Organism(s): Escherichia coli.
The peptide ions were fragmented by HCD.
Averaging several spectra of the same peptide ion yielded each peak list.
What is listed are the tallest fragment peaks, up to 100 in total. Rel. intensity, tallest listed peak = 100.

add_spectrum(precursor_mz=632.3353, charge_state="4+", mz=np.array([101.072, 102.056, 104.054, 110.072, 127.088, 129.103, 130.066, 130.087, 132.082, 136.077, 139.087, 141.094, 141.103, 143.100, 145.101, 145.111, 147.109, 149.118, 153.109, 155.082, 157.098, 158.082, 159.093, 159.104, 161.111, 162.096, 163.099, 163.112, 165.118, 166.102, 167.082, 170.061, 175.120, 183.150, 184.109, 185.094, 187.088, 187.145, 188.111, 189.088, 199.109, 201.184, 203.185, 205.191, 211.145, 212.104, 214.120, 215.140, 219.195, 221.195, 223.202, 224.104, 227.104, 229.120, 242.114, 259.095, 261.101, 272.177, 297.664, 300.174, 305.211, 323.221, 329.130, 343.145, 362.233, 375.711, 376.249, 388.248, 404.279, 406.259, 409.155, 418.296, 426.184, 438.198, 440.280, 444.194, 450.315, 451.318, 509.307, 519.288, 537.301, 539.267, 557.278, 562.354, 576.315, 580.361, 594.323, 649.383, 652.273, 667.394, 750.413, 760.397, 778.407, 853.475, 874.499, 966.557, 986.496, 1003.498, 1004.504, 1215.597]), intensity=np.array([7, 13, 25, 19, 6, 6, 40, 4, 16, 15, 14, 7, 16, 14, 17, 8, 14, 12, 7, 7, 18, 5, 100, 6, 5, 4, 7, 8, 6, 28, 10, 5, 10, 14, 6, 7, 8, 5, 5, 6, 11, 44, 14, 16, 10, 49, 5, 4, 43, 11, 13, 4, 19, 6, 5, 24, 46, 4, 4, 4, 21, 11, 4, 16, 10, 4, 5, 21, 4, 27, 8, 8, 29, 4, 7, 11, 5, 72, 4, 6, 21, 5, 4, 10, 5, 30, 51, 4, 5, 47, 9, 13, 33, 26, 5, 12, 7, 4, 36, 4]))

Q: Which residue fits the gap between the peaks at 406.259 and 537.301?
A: The separation is 131.042, consistent with methionine (M) at residue mass 131.040.

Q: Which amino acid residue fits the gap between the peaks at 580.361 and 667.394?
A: Subtraction gives 87.033, which matches the residue mass of serine (S) (87.032).

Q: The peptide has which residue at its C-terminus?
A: The residue is lysine (K).

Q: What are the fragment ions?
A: {"451.318": "y1 +K[+304.2054]", "580.361": "y2 +E", "667.394": "y3 +S", "853.475": "y4 +W", "966.557": "y5 +L", "406.259": "b1 +[+304.2054]-T", "537.301": "b2 +M", "594.323": "b3 +G", "778.407": "b5 +PS", "1004.504": "b7 +PE", "1215.597": "b9 +PN", "562.354": "y2-H2O", "649.383": "y3-H2O", "519.288": "b2-H2O", "576.315": "b3-H2O", "760.397": "b5-H2O", "986.496": "b7-H2O", "509.307": "a2", "750.413": "a5", "224.104": "int(GPS-H2O)", "242.114": "int(GPS)", "343.145": "int(PNM)", "438.198": "int(PEPN)", "444.194": "int(PNMT)", "557.278": "int(PNMTI)", "102.056": "imm(E)", "104.054": "imm(M)", "159.093": "imm(W)", "305.211": "cleaved tag"}

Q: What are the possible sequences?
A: [+304.2054]-TMGPSPEPNMTILWSEK[+304.2054]
Assignment confidence: very high, 99%
Also possible: -